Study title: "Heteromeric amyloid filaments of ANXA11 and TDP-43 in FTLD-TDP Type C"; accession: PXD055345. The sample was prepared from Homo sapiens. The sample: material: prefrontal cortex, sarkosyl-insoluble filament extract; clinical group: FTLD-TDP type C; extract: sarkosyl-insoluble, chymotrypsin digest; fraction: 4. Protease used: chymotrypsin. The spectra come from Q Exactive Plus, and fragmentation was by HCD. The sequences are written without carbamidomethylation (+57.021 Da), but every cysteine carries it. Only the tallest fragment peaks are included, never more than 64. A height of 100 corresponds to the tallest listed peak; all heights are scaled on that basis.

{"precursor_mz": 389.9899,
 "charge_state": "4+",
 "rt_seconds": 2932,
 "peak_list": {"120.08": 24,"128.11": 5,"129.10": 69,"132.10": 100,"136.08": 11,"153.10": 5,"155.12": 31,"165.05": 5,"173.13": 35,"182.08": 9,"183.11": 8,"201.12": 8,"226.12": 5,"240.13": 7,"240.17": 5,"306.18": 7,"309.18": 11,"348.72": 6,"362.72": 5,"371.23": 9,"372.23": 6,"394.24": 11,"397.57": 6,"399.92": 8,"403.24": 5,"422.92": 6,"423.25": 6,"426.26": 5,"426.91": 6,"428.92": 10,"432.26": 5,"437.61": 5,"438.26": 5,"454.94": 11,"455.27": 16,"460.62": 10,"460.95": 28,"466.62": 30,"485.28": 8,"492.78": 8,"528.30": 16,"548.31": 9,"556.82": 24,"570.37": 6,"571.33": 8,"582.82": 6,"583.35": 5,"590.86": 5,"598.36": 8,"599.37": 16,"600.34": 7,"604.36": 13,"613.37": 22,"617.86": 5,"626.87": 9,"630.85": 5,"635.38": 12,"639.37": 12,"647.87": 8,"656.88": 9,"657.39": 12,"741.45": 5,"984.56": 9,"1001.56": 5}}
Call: KKDKQLNEKISLL
Confidence: 0.99
Elemental formula: C69H125N19O21
Mass error: +0.5 ppm
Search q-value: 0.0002
Observed mass: 1555.930 Da
Residues the ladder does not order: K4-L6, N7-E8
Interpreted peaks:
129.10 b2²⁺
132.10 y1
240.17 b2-NH3
306.18 b5-NH3²⁺
362.72 b6-NH3²⁺
371.23 b6²⁺
372.23 b3
438.26 b11³⁺
492.78 b8²⁺
548.31 b9-NH3²⁺
556.82 b9²⁺
604.36 b10-H2O²⁺
613.37 b10²⁺
647.87 b11-H2O²⁺
656.88 b11²⁺
741.45 b6
984.56 b8